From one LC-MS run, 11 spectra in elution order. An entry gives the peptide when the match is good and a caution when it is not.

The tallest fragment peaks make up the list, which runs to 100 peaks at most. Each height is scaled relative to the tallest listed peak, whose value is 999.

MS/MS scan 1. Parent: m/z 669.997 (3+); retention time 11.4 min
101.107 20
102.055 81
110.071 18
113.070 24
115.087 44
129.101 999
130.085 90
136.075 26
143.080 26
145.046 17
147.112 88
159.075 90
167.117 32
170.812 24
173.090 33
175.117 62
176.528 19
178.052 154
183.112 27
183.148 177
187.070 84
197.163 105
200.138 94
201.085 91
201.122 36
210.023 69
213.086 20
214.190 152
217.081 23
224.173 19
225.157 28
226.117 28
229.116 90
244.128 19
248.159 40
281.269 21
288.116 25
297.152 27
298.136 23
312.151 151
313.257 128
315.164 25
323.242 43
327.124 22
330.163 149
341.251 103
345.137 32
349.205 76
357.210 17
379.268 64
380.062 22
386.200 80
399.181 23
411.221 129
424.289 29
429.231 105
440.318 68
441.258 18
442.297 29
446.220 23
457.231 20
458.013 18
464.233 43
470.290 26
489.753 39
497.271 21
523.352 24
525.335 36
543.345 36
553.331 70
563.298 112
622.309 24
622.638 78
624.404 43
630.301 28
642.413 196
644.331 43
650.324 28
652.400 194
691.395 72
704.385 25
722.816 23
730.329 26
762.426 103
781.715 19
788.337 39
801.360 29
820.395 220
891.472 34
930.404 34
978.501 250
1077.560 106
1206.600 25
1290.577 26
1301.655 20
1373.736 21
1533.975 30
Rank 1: AAKDAEGSAEVSEAKVDTTK isolated at M+1 (confident, 99%)
Calculated monoisotopic mass: 2005.9804 Da
Matched intensity: 39%
Protein: Large ribosomal subunit protein bL17 (rplQ, O86775)
Residues: 136-155
Ions assigned: [(101.107, "imm(K)"), (102.055, "imm(E)"), (115.087, "a2"), (129.101, "y1-H2O"), (130.085, "y1-NH3"), (143.080, "b2"), (147.112, "y1"), (248.159, "y2"), (288.116, "int SAE"), (315.164, "int AKD"), (345.137, "int AEGS"), (349.205, "y3"), (386.200, "b4"), (446.220, "y4-H2O"), (457.231, "b5"), (464.233, "y4"), (489.753, "y9^2"), (563.298, "y5"), (691.395, "y6"), (730.329, "b8"), (762.426, "y7"), (801.360, "b9"), (891.472, "y8"), (930.404, "b10"), (978.501, "y9"), (1077.560, "y10"), (1206.600, "y11")]

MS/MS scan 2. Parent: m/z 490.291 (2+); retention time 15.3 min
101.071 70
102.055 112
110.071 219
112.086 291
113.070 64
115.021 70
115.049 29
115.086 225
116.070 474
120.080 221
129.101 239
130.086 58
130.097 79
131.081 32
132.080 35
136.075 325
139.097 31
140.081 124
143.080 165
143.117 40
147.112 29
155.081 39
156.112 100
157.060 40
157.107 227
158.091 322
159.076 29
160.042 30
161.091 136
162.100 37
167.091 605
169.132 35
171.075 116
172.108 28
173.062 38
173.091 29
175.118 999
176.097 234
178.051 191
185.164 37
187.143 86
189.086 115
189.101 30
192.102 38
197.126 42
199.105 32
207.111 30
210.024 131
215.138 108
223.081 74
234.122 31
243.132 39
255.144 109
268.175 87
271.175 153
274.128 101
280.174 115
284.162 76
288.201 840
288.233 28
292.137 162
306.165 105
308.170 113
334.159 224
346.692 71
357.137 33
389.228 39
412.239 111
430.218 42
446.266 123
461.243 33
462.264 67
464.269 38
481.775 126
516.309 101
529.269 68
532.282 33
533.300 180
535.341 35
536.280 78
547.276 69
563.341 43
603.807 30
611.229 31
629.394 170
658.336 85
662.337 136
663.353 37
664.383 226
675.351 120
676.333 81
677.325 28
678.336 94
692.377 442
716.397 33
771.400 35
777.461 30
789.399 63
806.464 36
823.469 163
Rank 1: RH(+57.02)LVEIR (probable, 90%)
Calculated monoisotopic mass: 978.5723 Da
Matched intensity: 42%
Protein: Large ribosomal subunit protein uL3 (rplC, Q9L0E0)
Residues: 81-87
Ions assigned: [(102.055, "imm(E)"), (110.071, "imm(H)"), (112.086, "imm(R-NH3)"), (157.107, "y1-H2O"), (158.091, "y1-NH3"), (175.118, "y1"), (271.175, "y2-NH3"), (288.201, "y2"), (334.159, "b2-NH3"), (346.692, "b5^2"), (412.239, "y6^2"), (464.269, "b3"), (481.775, "p-NH3^2"), (516.309, "y4"), (535.341, "a4"), (536.280, "int H(+57.02)LVE"), (563.341, "b4"), (629.394, "y5"), (664.383, "a5"), (675.351, "b5-NH3"), (692.377, "b5"), (823.469, "y6")]

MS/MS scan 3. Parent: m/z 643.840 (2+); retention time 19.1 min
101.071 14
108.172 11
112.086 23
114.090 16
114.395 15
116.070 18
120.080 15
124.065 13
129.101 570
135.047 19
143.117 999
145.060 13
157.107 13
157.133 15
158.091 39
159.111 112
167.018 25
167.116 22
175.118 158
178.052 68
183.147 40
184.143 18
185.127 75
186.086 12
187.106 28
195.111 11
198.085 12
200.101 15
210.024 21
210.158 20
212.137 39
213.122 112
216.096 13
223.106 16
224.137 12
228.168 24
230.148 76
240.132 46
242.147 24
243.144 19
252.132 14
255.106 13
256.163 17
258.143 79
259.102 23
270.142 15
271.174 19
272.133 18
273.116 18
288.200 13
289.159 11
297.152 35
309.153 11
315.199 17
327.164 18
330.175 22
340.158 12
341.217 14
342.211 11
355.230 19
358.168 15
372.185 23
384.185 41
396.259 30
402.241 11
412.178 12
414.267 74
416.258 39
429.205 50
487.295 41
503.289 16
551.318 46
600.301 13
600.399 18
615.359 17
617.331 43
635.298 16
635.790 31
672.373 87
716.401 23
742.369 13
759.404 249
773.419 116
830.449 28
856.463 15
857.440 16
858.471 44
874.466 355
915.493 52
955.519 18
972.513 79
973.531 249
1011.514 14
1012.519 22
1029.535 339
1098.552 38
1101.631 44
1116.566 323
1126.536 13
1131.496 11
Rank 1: (+57.02)-ISGGGVSGQAGALR (probable, 85%)
Calculated monoisotopic mass: 1285.6739 Da
Matched intensity: 55%
Protein: Small ribosomal subunit protein uS9 (rpsI, Q53875)
Residues: 106-119
Ions assigned: [(101.071, "imm(Q)"), (112.086, "imm(R-NH3)"), (143.117, "a1"), (145.060, "int SG"), (157.107, "y1-H2O"), (157.133, "int AL-CO"), (158.091, "y1-NH3"), (159.111, "int VS-CO"), (175.118, "y1"), (185.127, "int AL"), (186.086, "int GQ"), (187.106, "int VS"), (200.101, "int QA"), (230.148, "a2"), (240.132, "b2-H2O"), (242.147, "int GAL"), (255.106, "int SGQ-H2O"), (258.143, "b2"), (259.102, "int SGGG"), (271.174, "y2-NH3"), (273.116, "int SGQ"), (288.200, "y2"), (297.152, "b3-H2O"), (342.211, "y3-NH3"), (372.185, "b4"), (416.258, "y4"), (429.205, "b5"), (487.295, "y5"), (672.373, "y7"), (759.404, "y8"), (858.471, "y9"), (915.493, "y10"), (972.513, "y11"), (1029.535, "y12"), (1098.552, "y13-H2O"), (1116.566, "y13")]

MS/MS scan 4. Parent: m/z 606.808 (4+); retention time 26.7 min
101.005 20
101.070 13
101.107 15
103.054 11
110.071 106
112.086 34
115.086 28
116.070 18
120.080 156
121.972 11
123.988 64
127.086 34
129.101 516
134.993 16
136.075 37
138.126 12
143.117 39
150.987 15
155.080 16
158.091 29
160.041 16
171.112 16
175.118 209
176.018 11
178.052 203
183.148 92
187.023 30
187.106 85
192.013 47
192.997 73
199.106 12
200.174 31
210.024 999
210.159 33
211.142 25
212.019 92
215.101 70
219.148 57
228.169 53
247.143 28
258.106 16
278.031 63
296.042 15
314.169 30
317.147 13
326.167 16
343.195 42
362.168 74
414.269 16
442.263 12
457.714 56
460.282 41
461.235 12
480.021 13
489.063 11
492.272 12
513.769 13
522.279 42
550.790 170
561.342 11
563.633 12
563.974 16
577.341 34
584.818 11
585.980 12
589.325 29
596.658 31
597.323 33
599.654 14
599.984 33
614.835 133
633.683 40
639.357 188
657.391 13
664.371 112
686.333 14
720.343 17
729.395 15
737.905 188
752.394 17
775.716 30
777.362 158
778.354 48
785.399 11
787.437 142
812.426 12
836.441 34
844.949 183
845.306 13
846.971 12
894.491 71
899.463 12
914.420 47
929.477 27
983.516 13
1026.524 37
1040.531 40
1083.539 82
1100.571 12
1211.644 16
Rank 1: VAEQLRDAGAKADALHGGMTQGAR isolated at M+1 (probable, 90%)
Calculated monoisotopic mass: 2422.2135 Da
Matched intensity: 12%
Protein: ATP-dependent RNA helicase (SCO4096, Q9RKJ0)
Residues: 316-339
Ions assigned: [(101.070, "imm(Q)"), (101.107, "imm(K)"), (110.071, "imm(H)"), (112.086, "imm(R-NH3)"), (143.117, "a2"), (158.091, "y1-NH3"), (171.112, "b2"), (175.118, "y1"), (457.714, "y9^2"), (720.343, "y7"), (777.362, "y8"), (812.426, "b7"), (914.420, "y9")]

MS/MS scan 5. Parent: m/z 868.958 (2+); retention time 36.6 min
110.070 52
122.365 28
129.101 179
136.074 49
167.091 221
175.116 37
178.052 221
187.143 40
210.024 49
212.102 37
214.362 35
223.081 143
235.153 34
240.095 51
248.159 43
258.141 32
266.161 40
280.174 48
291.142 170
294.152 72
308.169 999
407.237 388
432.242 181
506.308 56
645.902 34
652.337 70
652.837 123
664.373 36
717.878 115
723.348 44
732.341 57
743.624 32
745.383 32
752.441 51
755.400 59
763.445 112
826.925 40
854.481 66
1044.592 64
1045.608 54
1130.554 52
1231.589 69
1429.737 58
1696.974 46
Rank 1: IH(+57.02)VVTGVIEGENPSTK (possible, 40%); else (+57.02)-IHVVTGVIEGENPSTK (unlikely, 30%)
Positional isomers that this scan does not fully resolve.
Ions assigned (top candidate): [(110.070, "imm(H)"), (129.101, "y1-H2O"), (212.102, "int NP"), (248.159, "y2"), (258.141, "int VTG"), (266.161, "int H(+57.02)V-CO"), (280.174, "a2"), (294.152, "int H(+57.02)V"), (308.169, "b2"), (407.237, "b3"), (432.242, "y4"), (506.308, "b4"), (664.373, "b6"), (732.341, "y7"), (745.383, "b14^2"), (763.445, "b7"), (1044.592, "b10-H2O"), (1130.554, "y11"), (1231.589, "y12"), (1429.737, "y14")]

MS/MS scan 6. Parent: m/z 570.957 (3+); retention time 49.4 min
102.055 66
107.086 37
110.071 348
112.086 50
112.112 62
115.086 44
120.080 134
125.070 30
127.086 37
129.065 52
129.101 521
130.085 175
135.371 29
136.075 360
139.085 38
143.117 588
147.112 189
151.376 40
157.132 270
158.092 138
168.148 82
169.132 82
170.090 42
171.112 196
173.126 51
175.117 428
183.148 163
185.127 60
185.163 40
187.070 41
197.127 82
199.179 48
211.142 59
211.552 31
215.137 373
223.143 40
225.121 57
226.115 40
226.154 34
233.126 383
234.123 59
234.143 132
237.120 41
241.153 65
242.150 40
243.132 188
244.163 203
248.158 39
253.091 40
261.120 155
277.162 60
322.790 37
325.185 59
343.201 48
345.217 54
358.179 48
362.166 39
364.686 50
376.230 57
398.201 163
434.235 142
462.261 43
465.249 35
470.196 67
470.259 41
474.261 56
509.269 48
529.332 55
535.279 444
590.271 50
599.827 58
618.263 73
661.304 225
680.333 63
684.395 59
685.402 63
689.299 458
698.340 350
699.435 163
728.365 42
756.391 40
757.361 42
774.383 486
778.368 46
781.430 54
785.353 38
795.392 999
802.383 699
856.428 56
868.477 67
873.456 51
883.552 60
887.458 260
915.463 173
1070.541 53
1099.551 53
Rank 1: NSREMALLPYTSTAR isolated at M+1 (confident, 99%)
Calculated monoisotopic mass: 1708.8567 Da
Matched intensity: 44%
Protein: Small ribosomal subunit protein bS18A (rpsR1, P66470)
Residues: 64-78
Ions assigned: [(102.055, "imm(E)"), (112.086, "imm(R-NH3)"), (136.075, "imm(Y)"), (158.092, "y1-NH3"), (175.117, "y1"), (358.179, "b3"), (362.166, "int PYT"), (398.201, "y7^2"), (434.235, "y4"), (470.196, "b4-NH3"), (535.279, "y5"), (590.271, "a5"), (618.263, "b5"), (661.304, "a6"), (680.333, "y6-H2O"), (689.299, "b6"), (698.340, "y6"), (774.383, "a7"), (778.368, "y7-NH3"), (785.353, "b7-NH3"), (795.392, "y7"), (802.383, "b7"), (915.463, "b8")]

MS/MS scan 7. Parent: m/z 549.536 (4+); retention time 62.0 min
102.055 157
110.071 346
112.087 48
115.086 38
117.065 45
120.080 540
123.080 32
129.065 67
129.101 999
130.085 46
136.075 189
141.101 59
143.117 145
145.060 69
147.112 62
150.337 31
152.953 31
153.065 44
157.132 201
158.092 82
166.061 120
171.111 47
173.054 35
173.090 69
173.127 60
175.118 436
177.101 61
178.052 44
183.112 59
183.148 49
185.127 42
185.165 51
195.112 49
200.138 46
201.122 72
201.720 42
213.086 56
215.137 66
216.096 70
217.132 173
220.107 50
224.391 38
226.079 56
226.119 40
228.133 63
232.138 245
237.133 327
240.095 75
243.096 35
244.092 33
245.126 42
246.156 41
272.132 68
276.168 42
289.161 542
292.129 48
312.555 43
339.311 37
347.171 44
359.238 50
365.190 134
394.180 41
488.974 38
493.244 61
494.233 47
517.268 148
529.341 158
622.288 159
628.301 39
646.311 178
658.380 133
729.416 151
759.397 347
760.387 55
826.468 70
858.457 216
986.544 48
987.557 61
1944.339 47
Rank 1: VHQQEVNEPFKVLELDNR isolated at M+1 (confident, 98%)
Calculated monoisotopic mass: 2193.1178 Da
Matched intensity: 49%
Protein: Small ribosomal subunit protein uS9 (rpsI, Q53875)
Residues: 82-99
Ions assigned: [(102.055, "imm(E)"), (110.071, "imm(H)"), (112.087, "imm(R-NH3)"), (120.080, "imm(F)"), (158.092, "y1-NH3"), (175.118, "y1"), (216.096, "int NE-CO"), (217.132, "int PF-CO"), (226.079, "int NE-H2O"), (237.133, "b2"), (244.092, "int NE"), (245.126, "int PF"), (272.132, "y2-NH3"), (276.168, "int FK"), (289.161, "y2"), (365.190, "b3"), (394.180, "int HQQ"), (493.244, "b4"), (517.268, "y4"), (622.288, "b5"), (628.301, "y5-H2O"), (646.311, "y5"), (759.397, "y6"), (858.457, "y7"), (986.544, "y8")]

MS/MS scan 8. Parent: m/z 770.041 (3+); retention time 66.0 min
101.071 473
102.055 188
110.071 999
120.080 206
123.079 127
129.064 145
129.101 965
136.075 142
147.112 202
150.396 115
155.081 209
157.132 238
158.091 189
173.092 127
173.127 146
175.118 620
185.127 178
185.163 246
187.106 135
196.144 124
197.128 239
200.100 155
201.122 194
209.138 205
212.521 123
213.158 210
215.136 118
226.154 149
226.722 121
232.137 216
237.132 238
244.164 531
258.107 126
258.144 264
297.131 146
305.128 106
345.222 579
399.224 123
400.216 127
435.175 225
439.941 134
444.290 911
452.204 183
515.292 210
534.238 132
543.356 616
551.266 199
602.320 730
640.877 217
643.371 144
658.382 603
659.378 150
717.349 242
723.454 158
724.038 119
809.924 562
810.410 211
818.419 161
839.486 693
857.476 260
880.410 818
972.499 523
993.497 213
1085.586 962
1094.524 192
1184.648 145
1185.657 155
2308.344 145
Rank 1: AIGSLADDAAGAEATLYDSPATAR isolated at M+1 (probable, 90%)
Calculated monoisotopic mass: 2306.1026 Da
Matched intensity: 19%
Protein: Helicase protein (SCO2952, Q9L1U3)
Residues: 284-307
Ions assigned: [(102.055, "imm(E)"), (136.075, "imm(Y)"), (157.132, "a2"), (158.091, "y1-NH3"), (175.118, "y1"), (185.127, "b2"), (515.292, "y5"), (602.320, "y6"), (717.349, "y7"), (880.410, "y8"), (993.497, "y9")]

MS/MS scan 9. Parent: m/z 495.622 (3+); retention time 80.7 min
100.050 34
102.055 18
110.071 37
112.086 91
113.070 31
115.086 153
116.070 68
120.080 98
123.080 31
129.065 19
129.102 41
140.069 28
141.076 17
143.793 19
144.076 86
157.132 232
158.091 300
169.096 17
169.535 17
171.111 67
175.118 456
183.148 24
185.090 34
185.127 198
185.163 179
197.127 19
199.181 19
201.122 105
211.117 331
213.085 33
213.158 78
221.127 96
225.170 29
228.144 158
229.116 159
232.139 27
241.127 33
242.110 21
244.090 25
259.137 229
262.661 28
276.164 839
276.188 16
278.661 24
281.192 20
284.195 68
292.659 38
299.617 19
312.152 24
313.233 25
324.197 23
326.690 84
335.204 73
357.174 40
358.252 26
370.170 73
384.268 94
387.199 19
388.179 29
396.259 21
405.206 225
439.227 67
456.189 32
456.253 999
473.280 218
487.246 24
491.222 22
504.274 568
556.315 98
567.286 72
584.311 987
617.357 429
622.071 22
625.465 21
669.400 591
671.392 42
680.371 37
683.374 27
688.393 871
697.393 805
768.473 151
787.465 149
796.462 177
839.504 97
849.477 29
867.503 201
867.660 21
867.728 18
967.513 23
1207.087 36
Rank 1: ARLDQLVALVETR isolated at M+1 (confident, 99%)
Calculated monoisotopic mass: 1482.8518 Da
Matched intensity: 82%
Protein: DUF349 domain-containing protein (SCO1511, Q8CK26)
Residues: 94-106
Ions assigned: [(102.055, "imm(E)"), (112.086, "imm(R-NH3)"), (157.132, "int AL-CO"), (158.091, "y1-NH3"), (171.111, "int VA"), (175.118, "y1"), (185.127, "int AL"), (185.163, "int LV-CO"), (201.122, "int LD-CO"), (211.117, "b2-NH3"), (213.158, "int LV"), (228.144, "b2"), (229.116, "int LD"), (244.090, "int DQ"), (259.137, "y2-NH3"), (276.164, "y2"), (284.195, "int LVA"), (292.659, "b5^2"), (313.233, "a3"), (324.197, "b3-NH3"), (357.174, "int LDQ"), (387.199, "y3-H2O"), (388.179, "y3-NH3"), (405.206, "y3"), (439.227, "b4-NH3"), (456.253, "b4"), (487.246, "y4-NH3"), (504.274, "y4"), (556.315, "a5"), (567.286, "b5-NH3"), (584.311, "b5"), (617.357, "y5"), (669.400, "a6"), (680.371, "b6-NH3"), (688.393, "y6"), (697.393, "b6"), (787.465, "y7"), (796.462, "b7"), (839.504, "a8"), (867.503, "b8")]

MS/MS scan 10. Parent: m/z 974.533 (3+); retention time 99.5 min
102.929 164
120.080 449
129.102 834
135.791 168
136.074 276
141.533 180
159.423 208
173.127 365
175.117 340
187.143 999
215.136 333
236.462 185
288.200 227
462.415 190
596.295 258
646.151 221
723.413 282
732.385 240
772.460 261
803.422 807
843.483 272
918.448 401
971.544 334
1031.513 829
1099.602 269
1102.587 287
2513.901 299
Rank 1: TIVGAVVRQPDVGGGILDAALDASDELIR isolated at M+1 (probable, 90%)
Calculated monoisotopic mass: 2919.5665 Da
Matched intensity: 46%
Protein: serine-type D-Ala-D-Ala carboxypeptidase (SCO4439, Q9KZY7)
Residues: 701-729
Ions assigned: [(175.117, "y1"), (187.143, "a2"), (215.136, "b2"), (288.200, "y2"), (732.385, "y6"), (803.422, "y7"), (918.448, "y8"), (1031.513, "y9"), (1102.587, "y10")]

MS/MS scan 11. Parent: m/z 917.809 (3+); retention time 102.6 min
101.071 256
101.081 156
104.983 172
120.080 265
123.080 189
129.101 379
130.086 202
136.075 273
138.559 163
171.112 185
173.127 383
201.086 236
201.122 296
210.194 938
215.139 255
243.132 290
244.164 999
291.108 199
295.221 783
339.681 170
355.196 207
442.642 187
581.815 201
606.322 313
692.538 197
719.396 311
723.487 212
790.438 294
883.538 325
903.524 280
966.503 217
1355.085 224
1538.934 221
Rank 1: SLQTEDQLFEITLEEALAIYAQPK isolated at M+1 (probable, 90%)
Calculated monoisotopic mass: 2749.4062 Da
Matched intensity: 55%
Protein: DNA topoisomerase 1 (topA, Q9X909)
Residues: 794-817
Ions assigned: [(101.071, "imm(Q)"), (120.080, "imm(F)"), (129.101, "y1-H2O"), (130.086, "y1-NH3"), (136.075, "imm(Y)"), (173.127, "a2"), (201.086, "int EA"), (201.122, "b2"), (215.139, "int IT"), (243.132, "int EI"), (244.164, "y2"), (355.196, "y3-NH3"), (606.322, "y5"), (719.396, "y6"), (790.438, "y7"), (903.524, "y8"), (966.503, "y17-NH3^2")]

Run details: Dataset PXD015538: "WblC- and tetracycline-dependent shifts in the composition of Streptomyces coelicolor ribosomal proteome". Biological source: Streptomyces coelicolor A3(2). YEME cultures treated with 0.25 µg/ml tetracycline for 2 h; 70S ribosomes purified by sucrose gradient, urea denatured, reduced, alkylated, trypsin digested, C18 cleaned; nanoLC C18 100 min gradient, Q Exactive HCD, label-free quantification in MaxQuant. Sample conditions: strain: A3(2); material: 70S ribosome fraction; genotype: wblC deletion mutant; treatment: tetracycline; dose: 0.25 µg/ml; time: 2 h. The digesting enzyme was trypsin. Acquisition: HCD on Q Exactive.